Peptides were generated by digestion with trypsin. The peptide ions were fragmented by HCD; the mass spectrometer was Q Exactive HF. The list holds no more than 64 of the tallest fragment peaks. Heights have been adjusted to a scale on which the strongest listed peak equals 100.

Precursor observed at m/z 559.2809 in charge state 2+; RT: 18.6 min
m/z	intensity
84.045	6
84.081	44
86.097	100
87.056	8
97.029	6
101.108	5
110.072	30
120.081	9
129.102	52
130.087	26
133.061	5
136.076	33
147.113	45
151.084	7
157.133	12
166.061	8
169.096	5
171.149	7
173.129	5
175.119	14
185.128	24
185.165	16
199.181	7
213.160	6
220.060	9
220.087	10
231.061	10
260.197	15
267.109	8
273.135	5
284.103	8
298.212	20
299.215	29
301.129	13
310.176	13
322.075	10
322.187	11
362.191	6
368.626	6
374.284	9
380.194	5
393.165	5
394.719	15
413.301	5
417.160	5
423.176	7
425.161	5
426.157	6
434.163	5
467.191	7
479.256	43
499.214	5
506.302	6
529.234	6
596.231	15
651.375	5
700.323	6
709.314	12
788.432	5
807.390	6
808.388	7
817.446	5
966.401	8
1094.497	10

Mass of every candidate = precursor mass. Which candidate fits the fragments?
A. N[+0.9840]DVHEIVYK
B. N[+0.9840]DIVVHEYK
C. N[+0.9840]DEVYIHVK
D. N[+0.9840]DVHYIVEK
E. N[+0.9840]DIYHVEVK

N[+0.9840]DVHEIVYK, option A.

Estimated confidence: very high, 98%
Peak identities: 86.10 = imm(L/I); 129.10 = y1-H2O; 147.11 = y1; 84.08 = imm(K-NH3); 136.08 = imm(Y); 110.07 = imm(H); 130.09 = y1-NH3; 596.23 = b5; 394.72 = y6++; 310.18 = y2; 709.31 = b6; 231.06 = b2; 467.19 = b4; 808.39 = b7; 84.05 = imm(E-H2O); 788.43 = y6; 651.38 = y5; 101.11 = imm(K); 380.19 = internal HEI